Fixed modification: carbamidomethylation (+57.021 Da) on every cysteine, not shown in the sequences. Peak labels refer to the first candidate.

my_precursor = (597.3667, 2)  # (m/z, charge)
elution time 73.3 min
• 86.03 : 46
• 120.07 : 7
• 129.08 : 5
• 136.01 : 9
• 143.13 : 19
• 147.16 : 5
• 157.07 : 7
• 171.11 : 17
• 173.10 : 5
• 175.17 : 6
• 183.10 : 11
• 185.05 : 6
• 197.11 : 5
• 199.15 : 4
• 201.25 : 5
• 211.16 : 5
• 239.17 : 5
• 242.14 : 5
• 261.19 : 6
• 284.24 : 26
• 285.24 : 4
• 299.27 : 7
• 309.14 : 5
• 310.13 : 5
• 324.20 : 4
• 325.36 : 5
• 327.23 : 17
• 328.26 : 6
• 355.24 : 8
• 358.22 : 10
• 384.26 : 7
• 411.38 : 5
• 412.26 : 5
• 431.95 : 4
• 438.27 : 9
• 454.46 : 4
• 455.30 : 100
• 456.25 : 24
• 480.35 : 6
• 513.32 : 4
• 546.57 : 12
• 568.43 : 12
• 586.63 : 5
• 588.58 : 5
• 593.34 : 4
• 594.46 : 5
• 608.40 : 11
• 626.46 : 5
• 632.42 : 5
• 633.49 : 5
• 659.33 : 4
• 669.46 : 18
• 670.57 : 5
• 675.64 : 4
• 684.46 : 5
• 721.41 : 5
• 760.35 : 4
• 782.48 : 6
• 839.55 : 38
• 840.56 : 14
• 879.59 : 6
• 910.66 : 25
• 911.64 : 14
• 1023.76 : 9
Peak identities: {"147.16": "y1", "261.19": "y2", "358.22": "y3", "455.30": "y4", "568.43": "y5", "669.46": "y6", "782.48": "y7", "839.55": "y8", "910.66": "y9", "1023.76": "y10", "171.11": "b2", "284.24": "b3", "355.24": "b4", "626.46": "b7", "129.08": "y1-H2O", "438.27": "y4-NH3", "608.40": "b7-H2O", "721.41": "b8-H2O", "143.13": "a2", "327.23": "a4", "384.26": "a5", "86.03": "imm. L/I", "456.25": "y4 13C", "670.57": "y6 13C", "840.56": "y8 13C", "911.64": "y9 13C"}
Hits: {"GLLAGLTLPPNK": "99%"}
Modifications: none
Chemical formula: C55H96N14O15
Calculated monoisotopic mass: 1192.7180 Da
Error: +0.7 ppm
Intensity explained: 69%
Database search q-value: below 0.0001
Taxon: Toxoplasma gondii
Residues the ladder does not order: G1-L2

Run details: Species: Toxoplasma gondii. Digestion protease: trypsin. MS used: Orbitrap Eclipse. Expect fragment mass errors of up to 0.5 m/z.